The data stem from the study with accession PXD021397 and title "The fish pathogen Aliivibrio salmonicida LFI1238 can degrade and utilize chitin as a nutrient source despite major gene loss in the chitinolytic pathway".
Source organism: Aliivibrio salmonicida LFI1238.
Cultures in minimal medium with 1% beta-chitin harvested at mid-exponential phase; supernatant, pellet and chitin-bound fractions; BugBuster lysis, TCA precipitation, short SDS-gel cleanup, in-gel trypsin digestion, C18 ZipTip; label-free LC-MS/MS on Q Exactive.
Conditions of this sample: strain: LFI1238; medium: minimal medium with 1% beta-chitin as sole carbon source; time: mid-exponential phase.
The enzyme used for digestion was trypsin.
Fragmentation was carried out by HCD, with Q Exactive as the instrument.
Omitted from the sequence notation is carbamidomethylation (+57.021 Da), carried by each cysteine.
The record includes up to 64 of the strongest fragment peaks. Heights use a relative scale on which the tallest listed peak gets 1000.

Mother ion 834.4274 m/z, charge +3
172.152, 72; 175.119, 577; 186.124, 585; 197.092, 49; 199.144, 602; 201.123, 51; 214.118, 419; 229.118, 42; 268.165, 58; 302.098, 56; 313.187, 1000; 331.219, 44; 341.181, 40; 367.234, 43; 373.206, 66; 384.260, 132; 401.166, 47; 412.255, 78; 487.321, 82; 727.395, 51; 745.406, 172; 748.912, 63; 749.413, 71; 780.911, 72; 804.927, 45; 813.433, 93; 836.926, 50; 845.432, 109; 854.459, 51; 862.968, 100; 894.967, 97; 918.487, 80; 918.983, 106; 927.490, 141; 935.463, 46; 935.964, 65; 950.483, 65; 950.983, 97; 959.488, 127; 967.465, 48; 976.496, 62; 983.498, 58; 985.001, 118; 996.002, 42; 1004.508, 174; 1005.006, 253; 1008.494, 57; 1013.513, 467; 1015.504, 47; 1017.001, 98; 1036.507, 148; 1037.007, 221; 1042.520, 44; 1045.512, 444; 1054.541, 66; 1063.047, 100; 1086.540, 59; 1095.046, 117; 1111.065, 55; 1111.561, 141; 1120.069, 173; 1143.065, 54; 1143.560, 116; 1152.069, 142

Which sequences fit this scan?
VVNVGDEVEVM[Oxidation]VLEIDEERRR (confidence 99%)

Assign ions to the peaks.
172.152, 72 unknown; 175.119, 577 y1; 186.124, 585 int(VN-CO); 197.092, 49 unknown; 199.144, 602 b2; 201.123, 51 int(EV-CO); 214.118, 419 int(VN); 229.118, 42 int(EV); 268.165, 58 unknown; 302.098, 56 int(GDE); 313.187, 1000 b3; 331.219, 44 y2; 341.181, 40 unknown; 367.234, 43 unknown; 373.206, 66 y5++; 384.260, 132 a4; 401.166, 47 int(VGDE); 412.255, 78 b4; 487.321, 82 y3; 727.395, 51 y5-H2O; 745.406, 172 y5; 748.912, 63 y12-CH4SO++; 749.413, 71 y12-CH4SO++ 13C; 780.911, 72 y12++; 804.927, 45 unknown; 813.433, 93 y13-CH4SO++; 836.926, 50 y13-NH3++; 845.432, 109 y13++; 854.459, 51 unknown; 862.968, 100 y14-CH4SO++; 894.967, 97 y14++; 918.487, 80 unknown; 918.983, 106 unknown; 927.490, 141 y15-CH4SO++; 935.463, 46 unknown; 935.964, 65 unknown; 950.483, 65 y15-H2O++; 950.983, 97 y15-NH3++; 959.488, 127 y15++; 967.465, 48 unknown; 976.496, 62 unknown; 983.498, 58 unknown; 985.001, 118 y16-CH4SO++; 996.002, 42 unknown; 1004.508, 174 unknown; 1005.006, 253 unknown; 1008.494, 57 y16-NH3++; 1013.513, 467 y17-CH4SO++; 1015.504, 47 unknown; 1017.001, 98 y16++; 1036.507, 148 y17-H2O++; 1037.007, 221 y17-NH3++; 1042.520, 44 unknown; 1045.512, 444 y17++; 1054.541, 66 unknown; 1063.047, 100 y18-CH4SO++; 1086.540, 59 y18-NH3++; 1095.046, 117 y18++; 1111.065, 55 unknown; 1111.561, 141 unknown; 1120.069, 173 y19-CH4SO++; 1143.065, 54 y19-H2O++; 1143.560, 116 y19-NH3++; 1152.069, 142 y19++

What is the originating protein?
30S ribosomal protein S1 (rpsA, B6EIY0), residues 321 to 341.